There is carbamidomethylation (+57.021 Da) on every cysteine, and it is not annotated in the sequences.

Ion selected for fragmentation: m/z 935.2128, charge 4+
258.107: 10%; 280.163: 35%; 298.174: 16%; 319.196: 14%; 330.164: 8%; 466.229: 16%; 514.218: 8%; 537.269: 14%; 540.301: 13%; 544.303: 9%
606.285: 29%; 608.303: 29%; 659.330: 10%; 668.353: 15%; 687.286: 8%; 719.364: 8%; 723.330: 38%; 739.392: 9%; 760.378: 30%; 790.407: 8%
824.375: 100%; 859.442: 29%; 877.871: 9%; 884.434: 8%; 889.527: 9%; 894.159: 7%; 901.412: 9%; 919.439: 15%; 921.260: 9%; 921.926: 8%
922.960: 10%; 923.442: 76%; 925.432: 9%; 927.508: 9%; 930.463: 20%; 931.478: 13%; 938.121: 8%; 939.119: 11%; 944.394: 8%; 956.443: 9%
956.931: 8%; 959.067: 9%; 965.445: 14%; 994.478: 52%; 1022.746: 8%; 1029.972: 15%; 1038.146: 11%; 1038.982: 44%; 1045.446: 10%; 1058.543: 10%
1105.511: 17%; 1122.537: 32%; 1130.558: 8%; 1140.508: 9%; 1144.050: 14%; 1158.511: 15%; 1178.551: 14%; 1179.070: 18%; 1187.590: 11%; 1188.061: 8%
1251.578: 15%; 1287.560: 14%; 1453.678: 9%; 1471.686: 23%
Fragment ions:
* 319.196 = y_3 +ATK
* 466.229 = y_4 +M[+15.9949]
* 537.269 = y_5 +A
* 608.303 = y_6 +A
* 723.330 = y_7 +D
* 824.375 = y_8 +T
* 923.442 = y_9 +V
* 994.478 = y_10 +A
* 1122.537 = y_11 +Q
* 1251.578 = y_12 +E
* 687.286 = b_6
* 944.394 = b_8 +EQ
* 1045.446 = b_9 +T
* 1158.511 = b_10 +I
* 1287.560 = b_11 +E
* 1471.686 = b_13 +AL
* 921.926 = b_16^2+ +KQD
* 965.445 = b_17^2+ +S
* 1038.982 = b_18^2+ +F
* 1144.050 = b_20^2+ +PI
* 939.119 = b_25^3+
* 544.303 = y_6-64
* 659.330 = y_7-64
* 760.378 = y_8-64
* 859.442 = y_9-64
* 1058.543 = y_11-64
* 1105.511 = y_11-17
* 514.218 = b_9-18^2+
* 1140.508 = b_10-18
* 1453.678 = b_13-18
* 956.443 = b_17-18^2+
* 956.931 = b_17-17^2+
* 1029.972 = b_18-18^2+
* 1178.551 = b_21-18^2+
* 258.107 = internal EQ
* 280.163 = internal PIS-18
* 298.174 = internal PIS
* 330.164 = internal SLE
* 540.301 = internal PISLE
* 668.353 = internal PISLEQ
Proposed sequence: EDQKGEEQTIEALKQDSFPISLEQAVTDAAM[+15.9949]ATK (confidence 90%)
Mods: oxidation on M31; Precursor mass error: +6.2 ppm; Share of listed intensity explained: 76%; Bond coverage: 20 of 33; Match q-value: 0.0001; Protein: Microtubule-associated protein (Map2, A0A8I6GHK9); Protein positions: 643-676; Taxon: Rattus norvegicus; Residues whose order the peaks leave open: E1-E6, E7-Q8, A12-L13, K14-D16, P19-I20, S21-L22, A32-K34

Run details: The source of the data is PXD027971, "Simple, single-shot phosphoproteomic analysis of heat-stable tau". The study's record names Macaca mulatta and Rattus norvegicus. Cleavage enzyme: trypsin. Spectrometer: Q Exactive.